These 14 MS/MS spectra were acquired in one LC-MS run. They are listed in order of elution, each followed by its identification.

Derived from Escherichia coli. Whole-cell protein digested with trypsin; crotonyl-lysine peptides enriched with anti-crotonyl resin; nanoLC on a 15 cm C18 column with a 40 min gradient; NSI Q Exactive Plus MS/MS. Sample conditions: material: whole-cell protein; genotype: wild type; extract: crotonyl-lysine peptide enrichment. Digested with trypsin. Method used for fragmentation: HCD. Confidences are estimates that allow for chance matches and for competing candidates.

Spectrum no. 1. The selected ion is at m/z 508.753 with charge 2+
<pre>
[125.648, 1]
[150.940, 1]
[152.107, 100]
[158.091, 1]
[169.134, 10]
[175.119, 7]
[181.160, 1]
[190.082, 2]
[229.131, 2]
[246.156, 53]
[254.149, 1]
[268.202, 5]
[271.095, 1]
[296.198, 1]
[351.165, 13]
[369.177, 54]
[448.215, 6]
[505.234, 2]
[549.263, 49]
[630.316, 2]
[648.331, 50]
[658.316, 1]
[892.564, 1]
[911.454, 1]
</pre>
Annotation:
- 175.119: y1
- 246.156: y2
- 448.215: y4
- 549.263: y5
- 648.331: y6
- 369.177: b3
- 158.091: y1-NH3
- 229.131: y2-NH3
- 630.316: y6-H2O
- 351.165: b3-H2O
- 254.149: GK[Crotonyl] internal
- 268.202: K[Crotonyl]V-CO internal
- 296.198: K[Crotonyl]V internal
Possible sequences:
  DGK[Crotonyl]VTSDAR [very high, 99%]
Monoisotopic mass: 1015.4934 Da | Protein: Phosphoglycerate kinase (pgk, Q8XD03)

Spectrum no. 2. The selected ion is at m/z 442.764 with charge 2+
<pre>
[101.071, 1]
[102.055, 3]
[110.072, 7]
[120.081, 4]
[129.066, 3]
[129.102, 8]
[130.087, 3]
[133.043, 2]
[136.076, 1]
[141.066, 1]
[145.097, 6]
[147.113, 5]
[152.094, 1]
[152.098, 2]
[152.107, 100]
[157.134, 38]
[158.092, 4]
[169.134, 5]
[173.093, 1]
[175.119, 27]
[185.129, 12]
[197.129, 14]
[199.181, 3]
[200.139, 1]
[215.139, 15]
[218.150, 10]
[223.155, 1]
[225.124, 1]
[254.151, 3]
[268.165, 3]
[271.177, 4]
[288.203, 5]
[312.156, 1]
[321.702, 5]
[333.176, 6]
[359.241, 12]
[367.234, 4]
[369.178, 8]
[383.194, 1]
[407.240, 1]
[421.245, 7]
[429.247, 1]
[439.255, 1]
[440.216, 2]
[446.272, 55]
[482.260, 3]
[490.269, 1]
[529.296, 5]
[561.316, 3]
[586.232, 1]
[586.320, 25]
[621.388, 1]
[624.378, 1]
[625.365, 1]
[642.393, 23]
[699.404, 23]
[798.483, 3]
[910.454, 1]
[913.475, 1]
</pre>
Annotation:
- 175.119: y1
- 288.203: y2
- 359.241: y3
- 446.272: y4
- 642.393: y5
- 321.702: y5++
- 439.255: b3
- 158.092: y1-NH3
- 271.177: y2-NH3
- 429.247: y4-NH3
- 624.378: y5-H2O
- 625.365: y5-NH3
- 225.124: b2-H2O
- 421.245: b3-H2O
- 102.055: a1
- 215.139: a2
Possible sequences:
  ELK[Crotonyl]SAIR [very high, 99%]
Monoisotopic mass: 883.5127 Da | Protein: Trigger factor (tig, P0A851)

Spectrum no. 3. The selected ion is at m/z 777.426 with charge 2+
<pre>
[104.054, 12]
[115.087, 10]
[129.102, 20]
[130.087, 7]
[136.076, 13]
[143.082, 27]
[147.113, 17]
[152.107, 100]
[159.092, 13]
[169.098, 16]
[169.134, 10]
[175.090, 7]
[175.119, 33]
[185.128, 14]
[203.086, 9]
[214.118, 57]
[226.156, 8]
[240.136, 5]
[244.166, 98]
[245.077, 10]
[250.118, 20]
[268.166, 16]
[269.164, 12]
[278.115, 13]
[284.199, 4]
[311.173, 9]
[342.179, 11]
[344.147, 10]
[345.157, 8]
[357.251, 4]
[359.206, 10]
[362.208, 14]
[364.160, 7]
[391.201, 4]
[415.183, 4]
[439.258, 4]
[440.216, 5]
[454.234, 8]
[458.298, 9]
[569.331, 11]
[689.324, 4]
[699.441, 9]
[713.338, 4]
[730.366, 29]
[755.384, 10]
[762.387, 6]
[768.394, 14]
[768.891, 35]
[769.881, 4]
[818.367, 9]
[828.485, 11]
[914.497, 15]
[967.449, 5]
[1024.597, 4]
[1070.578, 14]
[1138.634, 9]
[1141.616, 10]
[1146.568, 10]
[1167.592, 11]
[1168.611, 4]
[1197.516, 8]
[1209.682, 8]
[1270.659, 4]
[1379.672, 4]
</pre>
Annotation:
- 147.113: y1
- 244.166: y2
- 357.251: y3
- 458.298: y4
- 699.441: y6
- 828.485: y7
- 1024.597: y8
- 1138.634: y9
- 1209.682: y10
- 143.082: b2
- 214.118: b3
- 345.157: b4
- 129.102: y1-H2O
- 130.087: y1-NH3
- 226.156: y2-H2O
- 569.331: y5-NH3
- 115.087: a2
- 439.258: K[Crotonyl]EL internal
- 440.216: NK[Crotonyl]E internal
- 104.054: immonium M
Possible sequences:
  AAAMANK[Crotonyl]ELQTIPK [high, 90%]
Monoisotopic mass: 1552.8283 Da | Protein: Aspartate ammonia-lyase (aspA, Q8XDS0)

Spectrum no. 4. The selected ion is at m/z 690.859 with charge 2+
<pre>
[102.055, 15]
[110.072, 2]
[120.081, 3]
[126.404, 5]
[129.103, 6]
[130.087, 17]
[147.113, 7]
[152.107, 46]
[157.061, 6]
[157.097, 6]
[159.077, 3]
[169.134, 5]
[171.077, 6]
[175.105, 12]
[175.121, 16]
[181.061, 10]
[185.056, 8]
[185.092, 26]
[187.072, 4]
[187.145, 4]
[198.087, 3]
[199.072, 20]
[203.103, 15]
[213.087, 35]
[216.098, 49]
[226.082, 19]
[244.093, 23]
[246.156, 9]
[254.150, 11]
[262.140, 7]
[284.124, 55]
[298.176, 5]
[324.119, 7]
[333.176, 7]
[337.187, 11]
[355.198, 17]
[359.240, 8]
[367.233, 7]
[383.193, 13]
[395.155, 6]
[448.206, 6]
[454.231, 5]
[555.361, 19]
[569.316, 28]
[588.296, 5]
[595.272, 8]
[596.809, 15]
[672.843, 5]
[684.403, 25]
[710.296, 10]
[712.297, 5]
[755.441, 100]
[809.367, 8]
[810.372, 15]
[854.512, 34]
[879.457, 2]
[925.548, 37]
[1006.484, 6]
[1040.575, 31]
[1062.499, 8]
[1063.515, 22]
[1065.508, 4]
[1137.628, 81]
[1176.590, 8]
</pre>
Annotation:
- 175.121: y1
- 246.156: y2
- 359.240: y3
- 555.361: y4
- 684.403: y5
- 755.441: y6
- 854.512: y7
- 925.548: y8
- 1040.575: y9
- 1137.628: y10
- 569.316: y10++
- 244.093: b2
- 226.082: b2-H2O
- 324.119: b3-NH3
- 216.098: a2
- 159.077: DA-CO internal
- 185.092: PD-CO internal
- 187.072: DA internal
- 213.087: PD internal
- 284.124: PDA internal
- 383.193: PDAV internal
- 454.231: PDAVA internal
- 102.055: immonium E
Possible sequences:
  NEPDAVAEK[Crotonyl]LAR [very high, 99%]
Monoisotopic mass: 1379.7045 Da | Protein: Serine--tRNA ligase (serS, P0A8L3)

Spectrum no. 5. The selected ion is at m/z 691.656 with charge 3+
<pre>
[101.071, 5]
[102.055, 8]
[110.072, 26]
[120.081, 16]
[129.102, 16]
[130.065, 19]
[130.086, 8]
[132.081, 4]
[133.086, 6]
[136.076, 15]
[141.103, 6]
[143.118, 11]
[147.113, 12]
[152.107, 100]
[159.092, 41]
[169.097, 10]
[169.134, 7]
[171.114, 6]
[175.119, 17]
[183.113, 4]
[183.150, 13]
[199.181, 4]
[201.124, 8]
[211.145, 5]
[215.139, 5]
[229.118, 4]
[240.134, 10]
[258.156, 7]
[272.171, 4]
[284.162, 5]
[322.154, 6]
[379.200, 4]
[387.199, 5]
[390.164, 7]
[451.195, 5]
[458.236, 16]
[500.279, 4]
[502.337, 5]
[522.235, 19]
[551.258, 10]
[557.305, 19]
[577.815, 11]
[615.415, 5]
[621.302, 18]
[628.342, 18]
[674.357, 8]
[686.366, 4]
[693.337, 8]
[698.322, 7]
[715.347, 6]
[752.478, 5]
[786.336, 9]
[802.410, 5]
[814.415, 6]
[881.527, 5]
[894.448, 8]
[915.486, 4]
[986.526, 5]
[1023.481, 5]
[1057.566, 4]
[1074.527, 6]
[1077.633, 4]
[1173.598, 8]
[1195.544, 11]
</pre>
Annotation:
- 175.119: y1
- 322.154: y2
- 451.195: y3
- 522.235: y4
- 621.302: y5
- 171.114: b2
- 551.258: b5
- 698.322: b6
- 894.448: b7
- 1023.481: b8
- 1195.544: b10
- 258.156: y2-CH4SO
- 387.199: y3-CH4SO
- 458.236: y4-CH4SO
- 557.305: y5-CH4SO
- 628.342: y6-CH4SO
- 143.118: a2
- 102.055: immonium E
- 110.072: immonium H
- 120.081: immonium F
- 159.092: immonium W
Possible sequences:
  GLNHEFK[Crotonyl]EGDWAVAEM[Oxidation]R [very high, 99%]
Monoisotopic mass: 2071.9422 Da | Protein: Exoribonuclease 2 (rnb, Q8X7D6)

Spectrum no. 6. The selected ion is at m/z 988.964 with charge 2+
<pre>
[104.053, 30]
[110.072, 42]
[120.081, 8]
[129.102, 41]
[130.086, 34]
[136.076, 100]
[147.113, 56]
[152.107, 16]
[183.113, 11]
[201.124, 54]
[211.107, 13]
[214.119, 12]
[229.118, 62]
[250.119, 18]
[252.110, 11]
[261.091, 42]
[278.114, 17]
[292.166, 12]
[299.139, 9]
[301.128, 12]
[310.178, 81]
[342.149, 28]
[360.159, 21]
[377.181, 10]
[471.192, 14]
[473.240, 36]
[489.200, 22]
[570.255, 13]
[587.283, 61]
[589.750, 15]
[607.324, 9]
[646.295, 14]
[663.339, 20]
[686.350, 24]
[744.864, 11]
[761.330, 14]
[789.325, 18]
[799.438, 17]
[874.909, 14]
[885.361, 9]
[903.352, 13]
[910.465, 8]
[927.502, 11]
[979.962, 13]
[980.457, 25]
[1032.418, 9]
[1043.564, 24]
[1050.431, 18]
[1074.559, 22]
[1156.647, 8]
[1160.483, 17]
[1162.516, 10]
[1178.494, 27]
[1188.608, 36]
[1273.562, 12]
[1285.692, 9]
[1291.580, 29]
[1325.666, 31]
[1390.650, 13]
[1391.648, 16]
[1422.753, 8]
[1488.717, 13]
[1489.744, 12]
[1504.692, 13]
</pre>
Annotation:
- 147.113: y1
- 310.178: y2
- 473.240: y3
- 587.283: y4
- 686.350: y5
- 799.438: y6
- 927.502: y7
- 1074.559: y8
- 1188.608: y9
- 1325.666: y10
- 663.339: y10++
- 1488.717: y11
- 744.864: y11++
- 874.909: y13++
- 229.118: b2
- 360.159: b3
- 489.200: b4
- 789.325: b6
- 1050.431: b8
- 1178.494: b9
- 589.750: b9++
- 1291.580: b10
- 646.295: b10++
- 1390.650: b11
- 1504.692: b12
- 129.102: y1-H2O
- 130.086: y1-NH3
- 292.166: y2-H2O
- 570.255: y4-NH3
- 910.465: y7-NH3
- 211.107: b2-H2O
- 342.149: b3-H2O
- 471.192: b4-H2O
- 885.361: b7-H2O
- 1032.418: b8-H2O
- 1160.483: b9-H2O
- 1273.562: b10-H2O
- 201.124: a2
- 761.330: a6
- 979.962: p-H2O++
- 980.457: p-NH3++
- 214.119: VN internal
- 250.119: NY-CO internal
- 252.110: HN internal
- 261.091: ME internal
- 278.114: NY internal
- 301.128: YH internal
- 377.181: VNY internal
- 104.053: immonium M
- 110.072: immonium H
- 120.081: immonium F
- 136.076: immonium Y
- 1391.648: b11 iso1
Possible sequences:
  EVMEYHNFQLVNYYK [very high, 99%]
Monoisotopic mass: 1975.9138 Da | Protein: Adenylosuccinate synthetase (purA, P0A7D6)

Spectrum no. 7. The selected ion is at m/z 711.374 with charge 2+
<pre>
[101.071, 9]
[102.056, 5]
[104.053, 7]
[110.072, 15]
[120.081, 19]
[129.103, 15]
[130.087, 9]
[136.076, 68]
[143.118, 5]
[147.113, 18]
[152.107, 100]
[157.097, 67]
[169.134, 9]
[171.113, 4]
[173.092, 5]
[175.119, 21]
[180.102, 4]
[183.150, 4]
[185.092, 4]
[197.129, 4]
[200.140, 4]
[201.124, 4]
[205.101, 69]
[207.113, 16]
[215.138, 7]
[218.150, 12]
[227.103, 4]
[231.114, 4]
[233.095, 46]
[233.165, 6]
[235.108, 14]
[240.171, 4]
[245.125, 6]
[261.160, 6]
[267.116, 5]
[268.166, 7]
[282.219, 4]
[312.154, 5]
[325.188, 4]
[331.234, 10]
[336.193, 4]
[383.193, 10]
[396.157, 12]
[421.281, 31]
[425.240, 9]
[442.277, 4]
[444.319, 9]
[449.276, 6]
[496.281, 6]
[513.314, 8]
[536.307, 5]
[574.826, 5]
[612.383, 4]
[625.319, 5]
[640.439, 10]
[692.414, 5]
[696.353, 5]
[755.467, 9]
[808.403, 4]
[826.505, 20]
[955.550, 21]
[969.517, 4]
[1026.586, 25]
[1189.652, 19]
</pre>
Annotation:
- 147.113: y1
- 218.150: y2
- 331.234: y3
- 444.319: y4
- 640.439: y5
- 755.467: y6
- 826.505: y7
- 955.550: y8
- 1026.586: y9
- 1189.652: y10
- 233.095: b2
- 396.157: b3
- 129.103: y1-H2O
- 130.087: y1-NH3
- 200.140: y2-H2O
- 201.124: y2-NH3
- 205.101: a2
- 207.113: YA-CO internal
- 235.108: YA internal
- 312.154: DK[Crotonyl] internal
- 383.193: ADK[Crotonyl] internal
- 425.240: DK[Crotonyl]L internal
- 496.281: ADK[Crotonyl]L internal
- 102.056: immonium E
- 104.053: immonium M
- 136.076: immonium Y
Possible sequences:
  TMYAEADK[Crotonyl]LLAK [very high, 99%]
Monoisotopic mass: 1420.7272 Da | Protein: Ribose import ATP-binding protein RbsA 1 (rbsA1, Q8XAW7)

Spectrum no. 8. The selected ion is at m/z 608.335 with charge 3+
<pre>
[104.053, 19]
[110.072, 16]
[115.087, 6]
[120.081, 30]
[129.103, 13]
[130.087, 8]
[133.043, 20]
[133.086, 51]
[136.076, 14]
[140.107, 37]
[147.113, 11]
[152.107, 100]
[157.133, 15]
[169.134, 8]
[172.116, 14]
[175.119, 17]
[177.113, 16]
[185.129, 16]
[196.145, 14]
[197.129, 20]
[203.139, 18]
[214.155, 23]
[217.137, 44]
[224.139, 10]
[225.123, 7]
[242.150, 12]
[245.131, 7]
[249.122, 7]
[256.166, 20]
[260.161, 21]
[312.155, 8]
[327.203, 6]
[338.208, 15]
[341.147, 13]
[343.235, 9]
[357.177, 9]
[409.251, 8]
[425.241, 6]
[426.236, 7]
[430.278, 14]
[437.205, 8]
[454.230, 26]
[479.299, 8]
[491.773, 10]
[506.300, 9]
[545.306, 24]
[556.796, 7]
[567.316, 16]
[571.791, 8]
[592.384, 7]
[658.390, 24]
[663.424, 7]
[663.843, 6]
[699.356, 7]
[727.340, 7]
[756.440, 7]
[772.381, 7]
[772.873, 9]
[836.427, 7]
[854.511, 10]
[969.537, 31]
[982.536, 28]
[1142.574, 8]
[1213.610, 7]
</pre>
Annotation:
- 147.113: y1
- 343.235: y2
- 506.300: y3
- 756.440: y5
- 982.536: y7
- 491.773: y7++
- 1142.574: y8
- 571.791: y8++
- 1213.610: y9
- 663.843: y10++
- 699.356: y11++
- 242.150: b2
- 129.103: y1-H2O
- 130.087: y1-NH3
- 224.139: b2-H2O
- 225.123: b2-NH3
- 338.208: b3-NH3
- 409.251: b4-NH3
- 479.299: b5-H2O
- 592.384: b6-H2O
- 663.424: b7-H2O
- 214.155: a2
- 256.166: LAA internal
- 327.203: AALA internal
- 836.427: PEHLYK[Crotonyl] internal
- 110.072: immonium H
- 133.043: immonium C(cam)
- 136.076: immonium Y
Possible sequences:
  QLLAALAC[Carbamidomethyl]PEHLYK[Crotonyl]K [very high, 99%]
Monoisotopic mass: 1821.9811 Da | Protein: NH(3)-dependent NAD(+) synthetase (nadE, P18843)

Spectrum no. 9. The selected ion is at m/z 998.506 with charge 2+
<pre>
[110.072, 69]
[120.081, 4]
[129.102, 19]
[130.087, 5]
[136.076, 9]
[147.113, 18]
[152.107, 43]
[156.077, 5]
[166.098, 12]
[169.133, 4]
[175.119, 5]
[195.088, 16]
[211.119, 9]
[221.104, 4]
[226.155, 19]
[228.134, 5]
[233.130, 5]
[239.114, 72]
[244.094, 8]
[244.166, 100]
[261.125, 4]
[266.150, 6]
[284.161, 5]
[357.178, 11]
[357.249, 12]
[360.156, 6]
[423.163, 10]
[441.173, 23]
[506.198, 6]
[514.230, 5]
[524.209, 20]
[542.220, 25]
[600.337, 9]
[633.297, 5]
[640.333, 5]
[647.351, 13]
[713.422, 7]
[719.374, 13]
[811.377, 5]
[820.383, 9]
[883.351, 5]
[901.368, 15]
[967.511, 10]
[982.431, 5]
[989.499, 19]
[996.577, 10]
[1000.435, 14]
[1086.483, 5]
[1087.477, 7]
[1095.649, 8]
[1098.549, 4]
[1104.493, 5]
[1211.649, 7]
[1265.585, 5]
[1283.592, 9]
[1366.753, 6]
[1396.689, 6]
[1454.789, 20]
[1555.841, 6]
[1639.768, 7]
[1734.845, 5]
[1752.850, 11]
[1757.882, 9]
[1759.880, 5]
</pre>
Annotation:
- 147.113: y1
- 244.166: y2
- 357.249: y3
- 600.337: y5
- 713.422: y6
- 996.577: y8
- 1095.649: y9
- 1454.789: y12
- 1555.841: y13
- 1757.882: y15
- 239.114: b2
- 441.173: b4
- 542.220: b5
- 901.368: b8
- 1000.435: b9
- 1087.477: b10
- 1283.592: b11
- 1396.689: b12
- 1639.768: b14
- 820.383: b14++
- 1752.850: b15
- 129.102: y1-H2O
- 130.087: y1-NH3
- 226.155: y2-H2O
- 719.374: y12-NH3++
- 221.104: b2-H2O
- 423.163: b4-H2O
- 524.209: b5-H2O
- 883.351: b8-H2O
- 982.431: b9-H2O
- 1265.585: b11-H2O
- 633.297: b11-H2O++
- 811.377: b14-H2O++
- 1734.845: b15-H2O
- 211.119: a2
- 989.499: p-H2O++
- 228.134: LN internal
- 244.094: NE internal
- 266.150: SK[Crotonyl]-H2O internal
- 284.161: SK[Crotonyl] internal
- 357.178: LNE internal
- 360.156: PFD internal
- 110.072: immonium H
- 120.081: immonium F
Possible sequences:
  HTSDTPFDVSK[Crotonyl]LNELPK [very high, 99%]
Monoisotopic mass: 1994.9949 Da | Protein: L-asparaginase 2 (ansB, P00805)

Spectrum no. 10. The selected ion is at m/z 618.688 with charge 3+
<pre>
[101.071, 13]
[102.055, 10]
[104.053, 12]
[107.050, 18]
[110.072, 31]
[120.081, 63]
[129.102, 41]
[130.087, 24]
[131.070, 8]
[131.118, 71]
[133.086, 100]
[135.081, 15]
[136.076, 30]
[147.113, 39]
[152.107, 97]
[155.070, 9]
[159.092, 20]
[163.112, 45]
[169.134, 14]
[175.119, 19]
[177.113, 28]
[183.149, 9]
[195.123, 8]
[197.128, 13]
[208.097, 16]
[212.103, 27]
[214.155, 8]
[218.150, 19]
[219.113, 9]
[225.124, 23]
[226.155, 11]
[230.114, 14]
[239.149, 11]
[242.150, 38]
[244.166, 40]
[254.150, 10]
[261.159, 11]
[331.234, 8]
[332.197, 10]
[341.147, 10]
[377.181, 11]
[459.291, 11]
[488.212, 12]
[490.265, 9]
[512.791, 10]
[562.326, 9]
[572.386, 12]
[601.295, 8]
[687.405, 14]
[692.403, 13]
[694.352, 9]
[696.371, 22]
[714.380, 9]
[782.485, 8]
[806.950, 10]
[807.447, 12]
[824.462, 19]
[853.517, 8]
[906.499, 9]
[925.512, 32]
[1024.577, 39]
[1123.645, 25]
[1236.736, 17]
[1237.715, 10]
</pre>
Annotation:
- 147.113: y1
- 218.150: y2
- 331.234: y3
- 459.291: y4
- 687.405: y6
- 824.462: y7
- 925.512: y8
- 1024.577: y9
- 512.791: y9++
- 1123.645: y10
- 562.326: y10++
- 1236.736: y11
- 692.403: y12++
- 806.950: y15++
- 242.150: b2
- 129.102: y1-H2O
- 130.087: y1-NH3
- 807.447: y7-NH3
- 225.124: b2-NH3
- 601.295: b6-NH3
- 714.380: b7-NH3
- 214.155: a2
- 212.103: GTA-H2O internal
- 230.114: GTA internal
- 332.197: AFL internal
- 377.181: GTAF internal
- 101.071: immonium Q
- 110.072: immonium H
- 120.081: immonium F
Possible sequences:
  LQGTAFLVVTHDLQLAK [very high, 99%]
Monoisotopic mass: 1853.0411 Da | Protein: Lipoprotein-releasing system ATP-binding protein LolD (lolD, Q8X8E3)

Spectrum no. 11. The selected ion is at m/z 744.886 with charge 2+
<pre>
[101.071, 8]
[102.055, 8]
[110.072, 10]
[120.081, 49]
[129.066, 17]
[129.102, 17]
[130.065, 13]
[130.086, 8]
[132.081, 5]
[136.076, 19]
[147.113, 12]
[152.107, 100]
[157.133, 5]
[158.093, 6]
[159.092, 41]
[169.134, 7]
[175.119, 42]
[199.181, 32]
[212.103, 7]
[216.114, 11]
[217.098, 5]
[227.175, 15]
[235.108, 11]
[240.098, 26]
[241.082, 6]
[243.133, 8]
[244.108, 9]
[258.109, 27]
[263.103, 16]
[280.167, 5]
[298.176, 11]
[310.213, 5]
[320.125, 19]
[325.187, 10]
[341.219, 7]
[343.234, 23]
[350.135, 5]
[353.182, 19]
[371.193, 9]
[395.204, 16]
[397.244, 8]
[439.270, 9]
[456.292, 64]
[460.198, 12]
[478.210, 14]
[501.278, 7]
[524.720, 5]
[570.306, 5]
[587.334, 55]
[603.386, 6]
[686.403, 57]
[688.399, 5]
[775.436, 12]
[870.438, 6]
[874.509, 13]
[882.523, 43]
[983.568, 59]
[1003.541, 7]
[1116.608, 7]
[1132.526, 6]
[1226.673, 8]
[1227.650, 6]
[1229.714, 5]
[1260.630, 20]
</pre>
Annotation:
- 175.119: y1
- 456.292: y4
- 587.334: y5
- 686.403: y6
- 882.523: y7
- 983.568: y8
- 1226.673: y10
- 263.103: b2
- 320.125: b3
- 158.093: y1-NH3
- 439.270: y4-NH3
- 570.306: y5-NH3
- 235.108: a2
- 216.114: GW-CO internal
- 244.108: GW internal
- 280.167: TK[Crotonyl]-H2O internal
- 298.176: TK[Crotonyl] internal
- 397.244: TK[Crotonyl]V internal
- 120.081: immonium F
- 159.092: immonium W
Possible sequences:
  FDGWTK[Crotonyl]VMPALR [very high, 99%]
Monoisotopic mass: 1487.7595 Da | Protein: DNA topoisomerase 1 (topA, P06612)

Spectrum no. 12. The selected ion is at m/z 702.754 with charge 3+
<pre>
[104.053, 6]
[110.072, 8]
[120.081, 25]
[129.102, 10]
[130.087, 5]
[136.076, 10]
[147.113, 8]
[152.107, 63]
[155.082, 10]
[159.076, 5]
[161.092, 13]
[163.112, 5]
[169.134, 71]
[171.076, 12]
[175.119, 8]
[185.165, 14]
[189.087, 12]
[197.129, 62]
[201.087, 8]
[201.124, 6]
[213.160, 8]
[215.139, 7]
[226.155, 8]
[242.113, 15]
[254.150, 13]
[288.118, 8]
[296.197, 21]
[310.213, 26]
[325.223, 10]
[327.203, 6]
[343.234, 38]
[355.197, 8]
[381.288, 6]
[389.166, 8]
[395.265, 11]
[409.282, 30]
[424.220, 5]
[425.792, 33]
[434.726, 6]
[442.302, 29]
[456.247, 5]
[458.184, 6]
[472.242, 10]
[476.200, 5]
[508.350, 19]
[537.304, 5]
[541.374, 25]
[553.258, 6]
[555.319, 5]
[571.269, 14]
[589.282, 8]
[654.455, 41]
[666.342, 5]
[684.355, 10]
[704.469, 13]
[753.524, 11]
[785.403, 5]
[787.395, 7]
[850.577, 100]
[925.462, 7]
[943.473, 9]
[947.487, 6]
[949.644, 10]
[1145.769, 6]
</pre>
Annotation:
- 147.113: y1
- 343.234: y2
- 442.302: y3
- 541.374: y4
- 654.455: y5
- 753.524: y6
- 850.577: y7
- 425.792: y7++
- 949.644: y8
- 1145.769: y10
- 189.087: b2
- 389.166: b4
- 476.200: b5
- 589.282: b6
- 129.102: y1-H2O
- 130.087: y1-NH3
- 325.223: y2-H2O
- 171.076: b2-H2O
- 242.113: b3-H2O
- 458.184: b5-H2O
- 571.269: b6-H2O
- 684.355: b7-H2O
- 785.403: b8-H2O
- 943.473: b10-H2O
- 161.092: a2
- 155.082: GP internal
- 159.076: SA internal
- 169.134: PV-CO internal
- 185.165: VI-CO internal
- 197.129: PV internal
- 201.087: AE internal
- 201.124: SI internal
- 213.160: VI internal
- 215.139: LT internal
- 254.150: GPV internal
- 288.118: SAE internal
- 296.197: VK[Crotonyl] internal
- 310.213: PVI internal
- 355.197: TGPV internal
- 395.265: VVK[Crotonyl] internal
- 409.282: VPVI internal
- 508.350: IVVK[Crotonyl] internal
- 704.469: PVIVVK[Crotonyl] internal
Possible sequences:
  TSAESILTTGPVVPVIVVK[Crotonyl]K [very high, 99%]
Monoisotopic mass: 2105.2348 Da | Protein: KHG/KDPG aldolase (eda, P0A957)

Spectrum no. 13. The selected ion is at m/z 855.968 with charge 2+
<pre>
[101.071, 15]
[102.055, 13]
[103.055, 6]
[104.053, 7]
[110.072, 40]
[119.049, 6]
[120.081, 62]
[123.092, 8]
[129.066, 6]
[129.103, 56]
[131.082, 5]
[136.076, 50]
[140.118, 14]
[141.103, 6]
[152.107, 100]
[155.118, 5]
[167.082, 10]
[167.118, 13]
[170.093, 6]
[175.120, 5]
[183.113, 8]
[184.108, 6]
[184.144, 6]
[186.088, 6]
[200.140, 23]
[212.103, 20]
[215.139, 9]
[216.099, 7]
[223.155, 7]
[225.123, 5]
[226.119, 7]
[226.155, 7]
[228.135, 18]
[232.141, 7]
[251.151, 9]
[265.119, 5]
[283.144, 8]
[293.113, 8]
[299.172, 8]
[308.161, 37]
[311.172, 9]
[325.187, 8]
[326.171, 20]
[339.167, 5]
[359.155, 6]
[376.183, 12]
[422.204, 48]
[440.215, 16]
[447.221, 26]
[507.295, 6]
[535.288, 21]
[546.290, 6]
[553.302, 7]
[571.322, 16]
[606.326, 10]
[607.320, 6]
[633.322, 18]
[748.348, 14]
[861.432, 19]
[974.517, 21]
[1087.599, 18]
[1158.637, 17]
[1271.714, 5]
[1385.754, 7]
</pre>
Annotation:
- 376.183: y3
- 447.221: y4
- 546.290: y5
- 633.322: y6
- 748.348: y7
- 861.432: y8
- 974.517: y9
- 1087.599: y10
- 1158.637: y11
- 1271.714: y12
- 1385.754: y13
- 326.171: b2
- 440.215: b3
- 553.302: b4
- 129.103: y1-H2O
- 359.155: y3-NH3
- 308.161: b2-H2O
- 422.204: b3-H2O
- 535.288: b4-H2O
- 606.326: b5-H2O
- 102.055: a1
- 299.172: NLA internal
Possible sequences:
  EK[Crotonyl]NLALLLDSVANDK [very high, 99%]
Monoisotopic mass: 1709.9200 Da | Protein: Cytosol non-specific dipeptidase (pepD, P15288)

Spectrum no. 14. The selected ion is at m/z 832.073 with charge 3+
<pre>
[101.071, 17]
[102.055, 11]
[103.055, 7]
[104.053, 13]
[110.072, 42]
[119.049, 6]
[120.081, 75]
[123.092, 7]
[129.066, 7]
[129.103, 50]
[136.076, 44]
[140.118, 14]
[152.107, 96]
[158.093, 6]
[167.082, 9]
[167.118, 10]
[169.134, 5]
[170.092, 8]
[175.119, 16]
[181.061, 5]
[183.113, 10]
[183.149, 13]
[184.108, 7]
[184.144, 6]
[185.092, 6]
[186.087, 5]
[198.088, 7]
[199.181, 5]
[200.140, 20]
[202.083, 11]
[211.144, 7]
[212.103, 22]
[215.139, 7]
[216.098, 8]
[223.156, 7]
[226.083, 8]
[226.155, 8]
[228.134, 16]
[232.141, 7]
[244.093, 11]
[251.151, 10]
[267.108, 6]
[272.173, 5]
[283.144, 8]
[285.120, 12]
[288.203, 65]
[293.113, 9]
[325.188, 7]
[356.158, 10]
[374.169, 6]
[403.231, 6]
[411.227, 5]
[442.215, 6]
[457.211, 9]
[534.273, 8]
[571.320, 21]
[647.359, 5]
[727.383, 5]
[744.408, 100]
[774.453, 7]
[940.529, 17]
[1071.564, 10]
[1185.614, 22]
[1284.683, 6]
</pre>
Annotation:
- 175.119: y1
- 288.203: y2
- 403.231: y3
- 534.273: y4
- 647.359: y5
- 744.408: y6
- 940.529: y7
- 1071.564: y8
- 1185.614: y9
- 1284.683: y10
- 202.083: b2
- 374.169: b4
- 158.093: y1-NH3
- 727.383: y6-NH3
- 285.120: b3-H2O
- 356.158: b4-H2O
- 442.215: NMK[Crotonyl] internal
- 457.211: PIMD internal
- 102.055: immonium E
- 104.053: immonium M
- 120.081: immonium F
Possible sequences:
  NSTAMLTTFNEVNMK[Crotonyl]PIMDLR [very high, 99%]
Monoisotopic mass: 2493.2066 Da | Protein: Dihydrolipoyllysine-residue succinyltransferase component of 2-oxoglutarate dehydrogenase complex (sucB, P0AFG7)